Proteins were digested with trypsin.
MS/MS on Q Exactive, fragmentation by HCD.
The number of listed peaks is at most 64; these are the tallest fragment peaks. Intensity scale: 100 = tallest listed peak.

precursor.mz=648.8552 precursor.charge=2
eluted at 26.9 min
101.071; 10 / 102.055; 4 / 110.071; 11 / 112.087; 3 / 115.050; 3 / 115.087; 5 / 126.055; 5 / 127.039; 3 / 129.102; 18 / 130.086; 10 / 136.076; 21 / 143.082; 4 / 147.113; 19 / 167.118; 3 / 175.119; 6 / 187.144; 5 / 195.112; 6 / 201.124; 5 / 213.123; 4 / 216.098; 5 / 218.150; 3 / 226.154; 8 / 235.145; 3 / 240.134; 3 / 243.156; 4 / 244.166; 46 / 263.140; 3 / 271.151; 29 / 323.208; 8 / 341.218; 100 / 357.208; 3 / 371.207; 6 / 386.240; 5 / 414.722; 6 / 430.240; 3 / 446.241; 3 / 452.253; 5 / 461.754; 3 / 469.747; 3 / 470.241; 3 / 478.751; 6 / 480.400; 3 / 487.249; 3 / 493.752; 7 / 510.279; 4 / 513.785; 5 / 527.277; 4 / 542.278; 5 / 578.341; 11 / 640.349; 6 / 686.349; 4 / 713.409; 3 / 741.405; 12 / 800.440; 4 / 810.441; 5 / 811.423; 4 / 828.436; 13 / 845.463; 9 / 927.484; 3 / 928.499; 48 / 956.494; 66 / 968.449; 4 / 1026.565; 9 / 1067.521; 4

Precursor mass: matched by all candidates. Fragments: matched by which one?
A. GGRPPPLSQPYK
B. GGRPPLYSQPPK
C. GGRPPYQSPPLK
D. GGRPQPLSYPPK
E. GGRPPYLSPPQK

Option B, GGRPPLYSQPPK. Tally of matched b and y ions: 5 for A, 15 for B, 5 for C, 10 for D and 9 for E.

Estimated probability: 0.99
Ions assigned:
341.218,y3
956.494,b9
928.499,a9
244.166,y2
271.151,b3
136.076,immonium Y
147.113,y1
129.102,y1-H2O
828.436,b8
741.405,b7
578.341,b6
130.086,y1-NH3
101.071,immonium Q
1026.565,y9
323.208,y3-H2O
226.154,y2-H2O
371.207,b7²⁺
640.349,parent-NH3²⁺
478.751,b9²⁺
195.112,internal PP
414.722,b8²⁺
513.785,y9²⁺
216.098,internal SQ
452.253,y4-NH3
243.156,a3
800.440,a8
686.349,internal PPLYSQ
527.277,b10²⁺
470.241,b9-NH3²⁺
713.409,a7
469.747,b9-H2O²⁺
112.087,immonium R-NH3
167.118,internal PP-CO
115.050,b2